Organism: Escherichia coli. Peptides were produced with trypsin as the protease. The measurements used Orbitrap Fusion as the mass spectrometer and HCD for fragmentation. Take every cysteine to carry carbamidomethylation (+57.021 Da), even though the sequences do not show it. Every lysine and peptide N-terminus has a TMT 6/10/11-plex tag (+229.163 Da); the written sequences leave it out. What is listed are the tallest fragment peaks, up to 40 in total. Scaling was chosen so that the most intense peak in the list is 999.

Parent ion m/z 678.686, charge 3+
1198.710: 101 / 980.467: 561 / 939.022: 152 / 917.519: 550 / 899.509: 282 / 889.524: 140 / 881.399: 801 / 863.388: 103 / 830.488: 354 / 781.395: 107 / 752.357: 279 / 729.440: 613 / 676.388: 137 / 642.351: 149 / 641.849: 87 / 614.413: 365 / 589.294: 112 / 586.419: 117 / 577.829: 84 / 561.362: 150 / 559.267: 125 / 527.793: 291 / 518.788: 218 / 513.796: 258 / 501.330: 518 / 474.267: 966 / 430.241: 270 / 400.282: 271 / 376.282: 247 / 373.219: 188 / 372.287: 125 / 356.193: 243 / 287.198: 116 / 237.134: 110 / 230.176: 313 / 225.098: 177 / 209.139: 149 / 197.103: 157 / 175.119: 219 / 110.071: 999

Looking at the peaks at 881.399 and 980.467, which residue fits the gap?
Gap 99.068: valine (V), residue mass 99.068.

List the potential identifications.
GITIN[+0.9840]TSHVEYDTPTR 0.99

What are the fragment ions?
110.071 (Imm-H); 175.119 (y1); 197.103 (internal SH-CO); 209.139 (internal HV-CO); 225.098 (internal SH); 237.134 (internal HV); 356.193 (y3-NH3); 372.287 (a2); 373.219 (y3); 400.282 (b2); 474.267 (y4); 501.330 (b3); 518.788 (b8-H2O^2); 527.793 (b8^2); 559.267 (y9^2); 589.294 (y5); 614.413 (b4); 641.849 (b10^2); 729.440 (b5); 752.357 (y6); 830.488 (b6); 863.388 (y7-H2O); 881.399 (y7); 889.524 (a7); 899.509 (b7-H2O); 917.519 (b7); 980.467 (y8)

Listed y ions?
y1, y3, y4, y5, y6, y7, y8 and y9.